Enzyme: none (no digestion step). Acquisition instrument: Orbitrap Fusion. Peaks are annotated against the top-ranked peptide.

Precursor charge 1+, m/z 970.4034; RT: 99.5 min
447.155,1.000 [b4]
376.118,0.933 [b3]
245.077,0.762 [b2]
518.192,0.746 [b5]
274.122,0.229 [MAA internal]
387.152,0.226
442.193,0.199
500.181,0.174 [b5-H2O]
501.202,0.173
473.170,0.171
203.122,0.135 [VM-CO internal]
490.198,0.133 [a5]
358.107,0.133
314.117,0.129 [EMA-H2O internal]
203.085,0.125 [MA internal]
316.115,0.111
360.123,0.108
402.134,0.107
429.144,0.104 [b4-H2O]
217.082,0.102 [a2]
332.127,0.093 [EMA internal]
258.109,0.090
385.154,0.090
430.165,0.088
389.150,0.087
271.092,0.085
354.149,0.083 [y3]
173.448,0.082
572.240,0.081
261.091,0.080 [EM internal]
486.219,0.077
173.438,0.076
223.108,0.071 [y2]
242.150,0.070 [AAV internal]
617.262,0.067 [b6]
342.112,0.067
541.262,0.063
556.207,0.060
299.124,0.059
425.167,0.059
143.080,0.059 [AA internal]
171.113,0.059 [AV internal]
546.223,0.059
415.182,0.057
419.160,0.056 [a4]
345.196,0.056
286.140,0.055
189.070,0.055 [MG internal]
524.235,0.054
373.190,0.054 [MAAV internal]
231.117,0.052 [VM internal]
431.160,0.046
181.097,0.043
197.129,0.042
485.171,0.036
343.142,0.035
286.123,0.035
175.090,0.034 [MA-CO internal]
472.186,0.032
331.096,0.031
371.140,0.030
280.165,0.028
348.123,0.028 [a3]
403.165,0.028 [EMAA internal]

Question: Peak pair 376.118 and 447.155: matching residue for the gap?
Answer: Difference 71.037, in line with alanine (A) (residue mass 71.037).

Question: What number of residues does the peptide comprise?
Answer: 9 residues.

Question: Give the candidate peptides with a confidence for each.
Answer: DEMAAVMGF
Probability correct: 99%

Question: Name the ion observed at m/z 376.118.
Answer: The signal at m/z 376.118 corresponds to b3, namely the first 3 residues (DEM), charge 1+.

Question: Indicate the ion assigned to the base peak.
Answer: The peak at m/z 447.155 is b4: the first 4 residues (DEMA), charge 1+.

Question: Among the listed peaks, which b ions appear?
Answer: b2, b3, b4, b5 and b6.